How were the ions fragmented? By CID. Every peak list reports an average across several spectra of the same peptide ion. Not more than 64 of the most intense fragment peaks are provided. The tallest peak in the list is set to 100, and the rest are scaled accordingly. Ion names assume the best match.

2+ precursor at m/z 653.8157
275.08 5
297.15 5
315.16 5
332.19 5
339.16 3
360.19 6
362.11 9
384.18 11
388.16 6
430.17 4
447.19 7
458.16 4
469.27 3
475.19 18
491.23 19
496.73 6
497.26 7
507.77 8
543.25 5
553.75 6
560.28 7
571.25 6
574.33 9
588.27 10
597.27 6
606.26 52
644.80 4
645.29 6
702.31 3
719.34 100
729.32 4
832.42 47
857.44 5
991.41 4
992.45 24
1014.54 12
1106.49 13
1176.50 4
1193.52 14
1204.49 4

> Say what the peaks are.
y6 = 719.34 | y5 = 606.26 | y7 = 832.42 | y8 = 992.45 | y4 = 491.23 | b4 = 475.19 | y10 = 1193.52 | y9 = 1106.49 | b5 = 588.27 | internal-SNC(cam) = 362.11 | a4 = 447.19 | a5 = 560.28 | parent-17^2 = 645.29 | y9^2 = 553.75 | y3 = 360.19 | internal-NC(cam)I = 388.16 | y10^2 = 597.27 | y8^2 = 496.73 | b5-17 = 571.25 | internal-NC(cam) = 275.08 | b3 = 315.16 | b3-18 = 297.15 | y10-17 = 1176.50 | parent-18^2 = 644.80 | b4-17 = 458.16 | y6-17 = 702.31

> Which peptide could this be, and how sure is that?
ISNC(cam)IIDMNAR
Estimated confidence: 0.99